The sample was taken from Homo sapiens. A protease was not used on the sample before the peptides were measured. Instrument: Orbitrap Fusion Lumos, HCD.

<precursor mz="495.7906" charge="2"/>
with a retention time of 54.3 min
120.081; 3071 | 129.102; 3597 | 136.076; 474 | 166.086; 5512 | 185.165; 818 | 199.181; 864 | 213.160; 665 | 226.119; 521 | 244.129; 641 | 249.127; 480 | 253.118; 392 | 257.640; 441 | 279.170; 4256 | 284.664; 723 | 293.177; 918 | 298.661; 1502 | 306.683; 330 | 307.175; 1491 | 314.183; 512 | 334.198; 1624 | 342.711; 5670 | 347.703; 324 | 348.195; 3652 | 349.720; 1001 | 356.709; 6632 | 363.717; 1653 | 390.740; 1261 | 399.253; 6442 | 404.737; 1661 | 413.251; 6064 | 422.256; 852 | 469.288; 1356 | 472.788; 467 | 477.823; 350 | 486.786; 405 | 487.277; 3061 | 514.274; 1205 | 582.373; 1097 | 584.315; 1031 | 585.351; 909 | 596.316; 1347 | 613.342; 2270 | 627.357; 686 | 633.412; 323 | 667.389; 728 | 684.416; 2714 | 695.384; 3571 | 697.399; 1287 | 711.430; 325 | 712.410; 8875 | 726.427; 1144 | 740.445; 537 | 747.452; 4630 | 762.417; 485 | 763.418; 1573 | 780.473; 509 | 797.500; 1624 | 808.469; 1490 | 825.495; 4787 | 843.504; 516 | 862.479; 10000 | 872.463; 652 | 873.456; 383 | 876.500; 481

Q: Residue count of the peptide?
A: Residue count: 8.

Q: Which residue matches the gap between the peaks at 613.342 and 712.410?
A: Between the peaks lies a gap of 99.068, matching valine (V), for which the residue mass is 99.068.

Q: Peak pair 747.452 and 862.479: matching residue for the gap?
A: With a residue mass of 115.027, aspartate (D) matches the gap of 115.027.

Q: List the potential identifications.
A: KDNRVVLF [secure]

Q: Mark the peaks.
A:
166.086 y1
279.170 y2
633.412 y5
747.452 y6
862.479 y7
244.129 b2
514.274 b4
257.640 b4++
613.342 b5
307.175 b5++
712.410 b6
356.709 b6++
825.495 b7
413.251 b7++
226.119 b2-H2O
249.127 b4-NH3++
596.316 b5-NH3
298.661 b5-NH3++
695.384 b6-NH3
347.703 b6-H2O++
348.195 b6-NH3++
808.469 b7-NH3
404.737 b7-NH3++
585.351 a5
684.416 a6
797.500 a7
486.786 p-H2O++
487.277 p-NH3++
185.165 int VL-CO
213.160 int VL
469.288 int NRVV
120.081 imm F

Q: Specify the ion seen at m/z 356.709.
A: m/z 356.709 is due to b6++, that is, the first 6 residues (KDNRVV), charge 2+.

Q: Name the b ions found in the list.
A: b2, b4, b5, b6 and b7.

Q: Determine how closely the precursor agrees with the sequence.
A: The computed m/z is 495.7902; the error is therefore +0.8 ppm.

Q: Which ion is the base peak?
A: m/z 862.479 is assigned as y7, that is, the last 7 residues (DNRVVLF), charge 1+.